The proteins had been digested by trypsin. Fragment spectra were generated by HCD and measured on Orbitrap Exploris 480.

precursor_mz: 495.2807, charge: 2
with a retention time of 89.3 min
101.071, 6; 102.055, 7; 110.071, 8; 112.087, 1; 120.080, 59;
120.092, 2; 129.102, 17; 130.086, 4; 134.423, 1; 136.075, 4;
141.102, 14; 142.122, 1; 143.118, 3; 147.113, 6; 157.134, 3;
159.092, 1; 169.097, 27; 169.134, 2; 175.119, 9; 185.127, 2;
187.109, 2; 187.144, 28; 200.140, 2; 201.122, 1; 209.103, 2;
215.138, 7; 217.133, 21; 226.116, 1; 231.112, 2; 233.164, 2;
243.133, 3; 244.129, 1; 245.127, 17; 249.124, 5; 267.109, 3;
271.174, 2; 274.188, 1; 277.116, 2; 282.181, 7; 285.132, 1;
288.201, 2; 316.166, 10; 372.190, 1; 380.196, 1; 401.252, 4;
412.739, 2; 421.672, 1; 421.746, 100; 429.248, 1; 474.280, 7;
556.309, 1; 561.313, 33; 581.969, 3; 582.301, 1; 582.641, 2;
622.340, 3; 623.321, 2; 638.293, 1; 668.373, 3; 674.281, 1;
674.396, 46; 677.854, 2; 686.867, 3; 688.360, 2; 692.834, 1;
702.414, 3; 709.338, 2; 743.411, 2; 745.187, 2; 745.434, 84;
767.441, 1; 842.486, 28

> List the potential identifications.
FPALSWLR (confident)

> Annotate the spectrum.
* 175.119 = y1
* 288.201 = y2
* 474.280 = y3
* 561.313 = y4
* 674.396 = y5
* 745.434 = y6
* 842.486 = y7
* 421.746 = y7²⁺
* 245.127 = b2
* 316.166 = b3
* 429.248 = b4
* 271.174 = y2-NH3
* 412.739 = y7-H2O²⁺
* 217.133 = a2
* 401.252 = a4
* 141.102 = internal-PA-CO
* 157.134 = internal-AL-CO
* 169.097 = internal-PA
* 185.127 = internal-AL
* 201.122 = internal-LS
* 282.181 = internal-PAL
* 668.373 = internal-PALSWL
* 112.087 = Imm-R-NH3
* 120.080 = Imm-F
* 159.092 = Imm-W